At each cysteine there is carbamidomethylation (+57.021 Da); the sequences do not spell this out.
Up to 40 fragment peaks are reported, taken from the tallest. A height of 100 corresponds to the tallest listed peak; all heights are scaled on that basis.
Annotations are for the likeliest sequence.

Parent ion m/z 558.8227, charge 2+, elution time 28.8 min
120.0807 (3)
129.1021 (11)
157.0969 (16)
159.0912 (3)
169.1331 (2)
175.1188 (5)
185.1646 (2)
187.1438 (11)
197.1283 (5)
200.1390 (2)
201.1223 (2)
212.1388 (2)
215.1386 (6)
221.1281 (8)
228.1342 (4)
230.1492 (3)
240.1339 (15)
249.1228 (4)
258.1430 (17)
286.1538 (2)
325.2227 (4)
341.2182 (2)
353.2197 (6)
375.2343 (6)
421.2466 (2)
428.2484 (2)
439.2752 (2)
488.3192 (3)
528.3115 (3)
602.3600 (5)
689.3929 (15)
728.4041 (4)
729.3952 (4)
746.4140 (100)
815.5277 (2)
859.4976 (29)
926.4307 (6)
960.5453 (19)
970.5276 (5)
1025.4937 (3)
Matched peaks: {"y1": 175.1188, "y3": 375.2343, "y4": 488.3192, "y5": 602.3600, "y6": 689.3929, "y7": 746.4140, "y8": 859.4976, "y9": 960.5453, "b1": 157.0969, "b2": 258.1430, "b4": 428.2484, "y7-H2O": 728.4041, "y8-H2O++": 421.2466, "b2-H2O": 240.1339, "b3-H2O": 353.2197, "a1": 129.1021, "a2": 230.1492, "int TI-CO": 187.1438, "int TI-H2O": 197.1283, "int NL-CO": 200.1390, "int LS": 201.1223, "int TI": 215.1386, "int NL": 228.1342}
Leading candidate: [Carbamyl]-LTIGSNLSIR
How sure: 99%
Elemental formula: C47H85N15O16; Calculated mass: 1115.6299 Da; Error: +0.9 ppm; Explained intensity: 84%; Backbone bonds with an ion: 8 of 9; Species: Homo sapiens; Neutral mass: 1115.631 Da

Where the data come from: The sample under study is from Homo sapiens. The sample: run type: fraction series; strain: HEK293; material: cells; fraction: 08. Proteins were proteolysed with trypsin. Tandem mass spectra were obtained by HCD.